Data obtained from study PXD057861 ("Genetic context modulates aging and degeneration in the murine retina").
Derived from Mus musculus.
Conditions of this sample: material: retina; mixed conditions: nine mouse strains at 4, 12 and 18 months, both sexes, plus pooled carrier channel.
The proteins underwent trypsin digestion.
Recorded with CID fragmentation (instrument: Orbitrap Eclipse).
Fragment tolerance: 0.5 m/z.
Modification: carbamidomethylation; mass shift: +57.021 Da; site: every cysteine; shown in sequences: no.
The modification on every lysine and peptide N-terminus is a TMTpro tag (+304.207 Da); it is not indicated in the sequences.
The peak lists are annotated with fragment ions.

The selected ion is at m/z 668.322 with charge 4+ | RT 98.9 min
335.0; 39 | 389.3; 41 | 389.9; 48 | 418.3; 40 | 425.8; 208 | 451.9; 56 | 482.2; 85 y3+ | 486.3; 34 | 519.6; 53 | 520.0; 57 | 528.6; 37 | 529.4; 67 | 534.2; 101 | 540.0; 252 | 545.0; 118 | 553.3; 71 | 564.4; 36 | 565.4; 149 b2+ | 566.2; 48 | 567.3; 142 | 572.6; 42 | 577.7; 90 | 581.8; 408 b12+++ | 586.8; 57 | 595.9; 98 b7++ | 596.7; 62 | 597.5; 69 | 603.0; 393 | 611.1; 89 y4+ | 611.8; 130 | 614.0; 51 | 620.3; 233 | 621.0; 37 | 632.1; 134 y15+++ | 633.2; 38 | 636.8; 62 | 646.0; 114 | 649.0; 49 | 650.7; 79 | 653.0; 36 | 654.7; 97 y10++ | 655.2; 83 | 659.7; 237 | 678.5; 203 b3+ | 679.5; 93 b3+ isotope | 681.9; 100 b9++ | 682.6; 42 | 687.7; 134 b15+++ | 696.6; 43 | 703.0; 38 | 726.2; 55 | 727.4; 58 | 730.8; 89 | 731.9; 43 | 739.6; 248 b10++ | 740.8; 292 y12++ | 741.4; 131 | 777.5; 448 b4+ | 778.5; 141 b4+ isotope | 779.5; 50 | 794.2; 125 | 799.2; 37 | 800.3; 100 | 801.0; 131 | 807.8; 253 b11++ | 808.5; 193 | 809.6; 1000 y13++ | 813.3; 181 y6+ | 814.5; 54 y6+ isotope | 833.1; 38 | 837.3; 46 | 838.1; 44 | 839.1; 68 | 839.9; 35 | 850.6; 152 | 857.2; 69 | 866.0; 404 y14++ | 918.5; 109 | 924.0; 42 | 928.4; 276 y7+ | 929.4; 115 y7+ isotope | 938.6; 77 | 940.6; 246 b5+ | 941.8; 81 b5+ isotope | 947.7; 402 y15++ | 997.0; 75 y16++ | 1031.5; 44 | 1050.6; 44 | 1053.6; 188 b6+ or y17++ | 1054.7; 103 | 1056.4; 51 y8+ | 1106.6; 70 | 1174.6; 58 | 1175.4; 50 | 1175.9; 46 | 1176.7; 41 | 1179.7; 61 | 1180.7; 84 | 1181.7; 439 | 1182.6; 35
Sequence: FLLVYLHGDDHQDSDEFCR
How sure: 99%
Modified residues: only the fixed ones
Formula: C112[13C]7H173N29[15N]2O37S
Matched intensity: 49%
Cleavages seen: 13 of 18
Source protein: FAS-associated factor 2 (Faf2, Q3TDN2)
Residues: 172-190
Precursor neutral mass: 2669.259 Da